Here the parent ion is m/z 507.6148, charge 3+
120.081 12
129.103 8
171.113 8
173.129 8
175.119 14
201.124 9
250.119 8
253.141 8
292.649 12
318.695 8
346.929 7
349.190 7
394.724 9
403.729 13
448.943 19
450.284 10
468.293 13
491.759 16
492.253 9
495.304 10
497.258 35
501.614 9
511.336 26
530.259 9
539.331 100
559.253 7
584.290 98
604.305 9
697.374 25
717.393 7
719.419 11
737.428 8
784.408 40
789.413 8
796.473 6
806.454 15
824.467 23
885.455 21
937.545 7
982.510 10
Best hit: RLPTAPTSLSGQHR
Estimated probability: 99%
Chemical formula: C64H109N23O20
Bonds covered: 8 of 13
Measured neutral mass: 1519.823 Da
Residues the ladder does not order: R1-T4, G11-H13
Assigned peaks: [(173.129, "internal SL-CO"), (175.119, "y1"), (201.124, "internal SL"), (292.649, "y5(2+)"), (318.695, "b6(2+)"), (349.190, "y6(2+)"), (403.729, "b8-H2O(2+)"), (450.284, "b4-H2O"), (468.293, "b4"), (491.759, "y9(2+)"), (497.258, "y4"), (501.614, "p-H2O(3+)"), (511.336, "a5"), (539.331, "b5"), (584.290, "y5"), (697.374, "y6"), (719.419, "b7-H2O"), (737.428, "b7"), (784.408, "y7"), (796.473, "a8"), (806.454, "b8-H2O"), (824.467, "b8"), (885.455, "y8"), (937.545, "b9"), (982.510, "y9")]

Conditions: Source organism: Homo sapiens. Proteins were cut into peptides with trypsin. Ions fragmented via HCD.